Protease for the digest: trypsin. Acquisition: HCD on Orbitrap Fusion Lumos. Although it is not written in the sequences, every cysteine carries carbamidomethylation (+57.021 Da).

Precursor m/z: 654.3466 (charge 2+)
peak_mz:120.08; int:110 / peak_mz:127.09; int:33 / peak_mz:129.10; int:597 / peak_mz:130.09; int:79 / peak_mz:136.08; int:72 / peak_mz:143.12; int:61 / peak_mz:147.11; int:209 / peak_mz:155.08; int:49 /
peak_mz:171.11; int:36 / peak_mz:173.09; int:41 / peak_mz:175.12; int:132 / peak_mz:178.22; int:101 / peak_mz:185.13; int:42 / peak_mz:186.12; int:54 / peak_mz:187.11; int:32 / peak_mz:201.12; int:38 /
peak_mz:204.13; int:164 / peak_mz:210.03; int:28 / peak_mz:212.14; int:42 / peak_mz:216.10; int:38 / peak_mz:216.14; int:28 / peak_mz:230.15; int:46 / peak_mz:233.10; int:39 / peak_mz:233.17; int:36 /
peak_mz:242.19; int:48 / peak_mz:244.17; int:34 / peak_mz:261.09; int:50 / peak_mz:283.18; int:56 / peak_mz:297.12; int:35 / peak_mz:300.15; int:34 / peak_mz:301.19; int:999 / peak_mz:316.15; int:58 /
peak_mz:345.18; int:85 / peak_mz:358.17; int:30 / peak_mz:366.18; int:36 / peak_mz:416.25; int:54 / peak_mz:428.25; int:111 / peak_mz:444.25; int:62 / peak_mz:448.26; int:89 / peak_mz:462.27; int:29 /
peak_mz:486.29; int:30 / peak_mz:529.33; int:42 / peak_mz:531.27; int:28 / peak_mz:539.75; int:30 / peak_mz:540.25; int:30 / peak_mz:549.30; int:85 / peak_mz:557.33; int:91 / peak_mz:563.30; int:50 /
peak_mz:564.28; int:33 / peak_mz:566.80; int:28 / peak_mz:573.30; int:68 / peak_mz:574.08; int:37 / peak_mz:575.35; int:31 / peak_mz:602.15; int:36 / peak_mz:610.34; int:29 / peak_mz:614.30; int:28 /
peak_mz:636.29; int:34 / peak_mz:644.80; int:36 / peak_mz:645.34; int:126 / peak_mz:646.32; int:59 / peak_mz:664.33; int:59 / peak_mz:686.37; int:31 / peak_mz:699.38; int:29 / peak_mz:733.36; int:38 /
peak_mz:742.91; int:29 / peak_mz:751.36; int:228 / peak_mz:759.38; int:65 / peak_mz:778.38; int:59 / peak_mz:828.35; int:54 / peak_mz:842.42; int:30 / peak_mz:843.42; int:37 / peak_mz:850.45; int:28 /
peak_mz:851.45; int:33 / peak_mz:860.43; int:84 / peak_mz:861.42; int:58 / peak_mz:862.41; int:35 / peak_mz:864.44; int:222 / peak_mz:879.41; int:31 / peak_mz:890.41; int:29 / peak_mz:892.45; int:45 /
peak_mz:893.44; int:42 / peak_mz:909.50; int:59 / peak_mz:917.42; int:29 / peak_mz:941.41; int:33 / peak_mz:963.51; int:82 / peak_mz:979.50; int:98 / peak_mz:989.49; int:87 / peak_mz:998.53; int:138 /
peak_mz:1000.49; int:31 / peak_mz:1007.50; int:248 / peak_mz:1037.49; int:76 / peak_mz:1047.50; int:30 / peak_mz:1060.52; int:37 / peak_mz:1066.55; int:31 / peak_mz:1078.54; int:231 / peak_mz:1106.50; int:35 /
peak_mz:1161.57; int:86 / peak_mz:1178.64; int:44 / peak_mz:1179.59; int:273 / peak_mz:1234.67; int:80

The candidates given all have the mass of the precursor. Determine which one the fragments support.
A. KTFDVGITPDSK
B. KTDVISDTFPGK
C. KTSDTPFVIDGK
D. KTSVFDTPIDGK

Candidate B: KTDVISDTFPGK. Count of matched b and y ions: 5 for A, 19 for B, 6 for C and 8 for D.

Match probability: 99%
Peak assignments:
ion	m/z
y1	147.11
y2	204.13
y3	301.19
y4	448.26
y5	549.30
y6	664.33
y7	751.36
y8	864.44
y9	963.51
y10	1078.54
y11	1179.59
b2	230.15
b3	345.18
b4	444.25
b5	557.33
b7	759.38
b8	860.43
b9	1007.50
b11	1161.57
y1-H2O	129.10
y1-NH3	130.09
y2-H2O	186.12
y2-NH3	187.11
y3-H2O	283.18
y6-H2O	646.32
y7-H2O	733.36
y10-H2O	1060.52
b2-H2O	212.14
b8-H2O	842.42
b8-NH3	843.42
b9-H2O	989.49
a4	416.25
a5	529.33
p-H2O^2+	645.34
PG-CO internal	127.09
PG internal	155.08
IS internal	201.12
TDV internal	316.15
immonium F	120.08